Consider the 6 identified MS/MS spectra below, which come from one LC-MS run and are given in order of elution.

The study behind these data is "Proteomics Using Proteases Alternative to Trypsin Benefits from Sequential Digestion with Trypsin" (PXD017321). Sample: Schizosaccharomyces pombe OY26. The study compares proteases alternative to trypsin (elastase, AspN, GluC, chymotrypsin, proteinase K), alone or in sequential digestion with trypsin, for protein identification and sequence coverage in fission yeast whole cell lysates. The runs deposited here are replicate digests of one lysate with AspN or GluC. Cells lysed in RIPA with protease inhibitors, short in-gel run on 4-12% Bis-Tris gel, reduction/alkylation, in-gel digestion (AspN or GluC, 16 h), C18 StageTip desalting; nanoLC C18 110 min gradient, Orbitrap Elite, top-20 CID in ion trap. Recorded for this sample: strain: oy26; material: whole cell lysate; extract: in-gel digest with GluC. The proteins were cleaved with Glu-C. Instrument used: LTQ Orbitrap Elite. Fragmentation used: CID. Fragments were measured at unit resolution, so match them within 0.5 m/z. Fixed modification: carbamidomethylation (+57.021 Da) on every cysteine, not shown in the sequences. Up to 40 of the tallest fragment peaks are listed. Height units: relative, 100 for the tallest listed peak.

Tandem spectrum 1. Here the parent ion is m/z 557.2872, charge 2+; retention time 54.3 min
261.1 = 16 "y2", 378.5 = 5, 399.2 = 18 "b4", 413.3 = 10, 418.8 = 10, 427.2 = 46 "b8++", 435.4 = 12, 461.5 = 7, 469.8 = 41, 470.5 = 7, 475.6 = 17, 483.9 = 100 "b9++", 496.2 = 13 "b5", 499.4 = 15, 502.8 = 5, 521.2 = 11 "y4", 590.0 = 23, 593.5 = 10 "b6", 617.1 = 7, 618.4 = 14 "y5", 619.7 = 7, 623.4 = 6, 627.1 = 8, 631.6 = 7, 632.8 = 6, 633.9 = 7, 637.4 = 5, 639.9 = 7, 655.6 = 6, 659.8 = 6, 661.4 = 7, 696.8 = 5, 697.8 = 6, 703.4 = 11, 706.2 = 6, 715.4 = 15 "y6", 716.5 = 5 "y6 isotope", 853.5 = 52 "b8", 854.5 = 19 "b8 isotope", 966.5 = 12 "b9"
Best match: AGRNPPPYIE
ID confidence: confident, 99%
Calculated monoisotopic mass: 1112.5615 Da | Explained intensity: 56% | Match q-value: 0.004

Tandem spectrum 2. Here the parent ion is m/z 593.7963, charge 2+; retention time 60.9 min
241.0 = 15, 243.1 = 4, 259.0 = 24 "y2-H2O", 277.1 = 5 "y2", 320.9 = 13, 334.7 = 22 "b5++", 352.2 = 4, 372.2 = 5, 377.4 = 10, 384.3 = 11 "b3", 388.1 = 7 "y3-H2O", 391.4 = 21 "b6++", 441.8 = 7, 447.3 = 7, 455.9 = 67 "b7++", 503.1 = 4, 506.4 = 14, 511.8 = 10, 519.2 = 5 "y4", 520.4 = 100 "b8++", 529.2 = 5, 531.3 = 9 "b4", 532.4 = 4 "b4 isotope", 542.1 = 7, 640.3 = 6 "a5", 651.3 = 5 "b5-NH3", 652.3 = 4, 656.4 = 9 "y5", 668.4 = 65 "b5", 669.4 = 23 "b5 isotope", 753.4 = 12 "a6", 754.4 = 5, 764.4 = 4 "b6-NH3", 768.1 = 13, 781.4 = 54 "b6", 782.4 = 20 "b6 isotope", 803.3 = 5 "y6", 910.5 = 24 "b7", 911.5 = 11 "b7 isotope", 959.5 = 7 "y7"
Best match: NLRFHIEEE
ID confidence: confident, 99%
Calculated monoisotopic mass: 1185.5778 Da | Explained intensity: 81% | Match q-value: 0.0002

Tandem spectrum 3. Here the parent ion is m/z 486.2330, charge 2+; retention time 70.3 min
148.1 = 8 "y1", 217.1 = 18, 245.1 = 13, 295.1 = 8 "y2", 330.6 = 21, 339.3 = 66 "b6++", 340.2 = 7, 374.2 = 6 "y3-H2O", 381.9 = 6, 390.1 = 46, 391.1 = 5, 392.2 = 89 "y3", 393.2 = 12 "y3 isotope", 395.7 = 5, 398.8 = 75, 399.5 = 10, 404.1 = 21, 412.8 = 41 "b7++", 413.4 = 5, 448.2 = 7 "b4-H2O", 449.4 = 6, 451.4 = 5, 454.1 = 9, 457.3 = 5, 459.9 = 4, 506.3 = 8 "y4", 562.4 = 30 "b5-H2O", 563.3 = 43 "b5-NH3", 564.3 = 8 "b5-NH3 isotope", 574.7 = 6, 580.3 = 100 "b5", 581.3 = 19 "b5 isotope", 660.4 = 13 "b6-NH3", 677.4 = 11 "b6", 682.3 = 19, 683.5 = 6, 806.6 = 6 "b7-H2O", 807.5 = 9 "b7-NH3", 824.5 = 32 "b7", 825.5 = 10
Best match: QHSLNPFE
ID confidence: confident, 99%
Calculated monoisotopic mass: 970.4508 Da | Explained intensity: 63% | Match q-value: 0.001

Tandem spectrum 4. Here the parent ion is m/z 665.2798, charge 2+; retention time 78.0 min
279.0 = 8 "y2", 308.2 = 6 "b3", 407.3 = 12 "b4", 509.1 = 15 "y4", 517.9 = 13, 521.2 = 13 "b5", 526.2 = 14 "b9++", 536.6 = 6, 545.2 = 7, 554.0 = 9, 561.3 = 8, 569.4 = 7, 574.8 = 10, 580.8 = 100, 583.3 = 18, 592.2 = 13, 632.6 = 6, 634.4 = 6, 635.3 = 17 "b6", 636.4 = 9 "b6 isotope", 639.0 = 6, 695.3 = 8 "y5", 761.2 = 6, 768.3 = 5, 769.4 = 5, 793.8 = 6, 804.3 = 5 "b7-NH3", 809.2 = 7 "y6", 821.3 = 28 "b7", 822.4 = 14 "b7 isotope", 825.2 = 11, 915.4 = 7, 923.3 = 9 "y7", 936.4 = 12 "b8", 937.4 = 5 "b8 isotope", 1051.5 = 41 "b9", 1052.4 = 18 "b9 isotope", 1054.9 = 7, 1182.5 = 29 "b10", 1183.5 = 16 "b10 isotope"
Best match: HGIVNNWDDME
ID confidence: confident, 99%
Calculated monoisotopic mass: 1328.5456 Da | Explained intensity: 53% | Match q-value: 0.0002

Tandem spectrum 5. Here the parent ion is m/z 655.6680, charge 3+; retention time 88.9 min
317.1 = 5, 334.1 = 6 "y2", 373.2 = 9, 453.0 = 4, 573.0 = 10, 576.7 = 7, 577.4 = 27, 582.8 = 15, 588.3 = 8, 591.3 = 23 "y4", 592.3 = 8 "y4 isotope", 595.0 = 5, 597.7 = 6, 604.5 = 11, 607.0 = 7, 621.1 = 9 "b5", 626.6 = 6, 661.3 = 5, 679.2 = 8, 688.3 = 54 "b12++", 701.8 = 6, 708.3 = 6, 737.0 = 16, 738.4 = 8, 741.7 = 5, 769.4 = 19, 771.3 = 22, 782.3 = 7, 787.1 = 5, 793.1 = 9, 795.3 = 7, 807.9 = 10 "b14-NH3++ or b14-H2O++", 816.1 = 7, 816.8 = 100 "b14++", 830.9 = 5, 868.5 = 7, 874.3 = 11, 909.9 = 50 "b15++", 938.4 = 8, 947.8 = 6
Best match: TEYNLKARVVSLPCWE
ID confidence: probable, 90%
Calculated monoisotopic mass: 1963.9826 Da | Explained intensity: 48% | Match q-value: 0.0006

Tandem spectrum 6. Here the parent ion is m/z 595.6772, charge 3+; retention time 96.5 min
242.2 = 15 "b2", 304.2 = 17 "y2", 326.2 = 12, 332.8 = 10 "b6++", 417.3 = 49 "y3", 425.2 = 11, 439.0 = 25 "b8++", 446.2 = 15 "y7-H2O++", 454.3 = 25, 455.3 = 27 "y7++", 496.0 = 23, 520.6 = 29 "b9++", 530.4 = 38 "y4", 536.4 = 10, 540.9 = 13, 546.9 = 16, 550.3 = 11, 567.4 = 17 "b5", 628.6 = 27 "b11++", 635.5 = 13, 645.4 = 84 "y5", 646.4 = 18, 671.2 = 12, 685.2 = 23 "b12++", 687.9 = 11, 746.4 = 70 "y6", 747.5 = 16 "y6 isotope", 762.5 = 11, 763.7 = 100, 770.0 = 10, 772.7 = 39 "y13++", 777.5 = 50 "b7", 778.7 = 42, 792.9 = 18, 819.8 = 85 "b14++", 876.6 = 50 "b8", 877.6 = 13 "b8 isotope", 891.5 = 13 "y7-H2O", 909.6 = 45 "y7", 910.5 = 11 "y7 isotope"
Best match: LKPEVPIVYTDLIRE
ID confidence: confident, 99%
Calculated monoisotopic mass: 1784.0084 Da | Explained intensity: 68% | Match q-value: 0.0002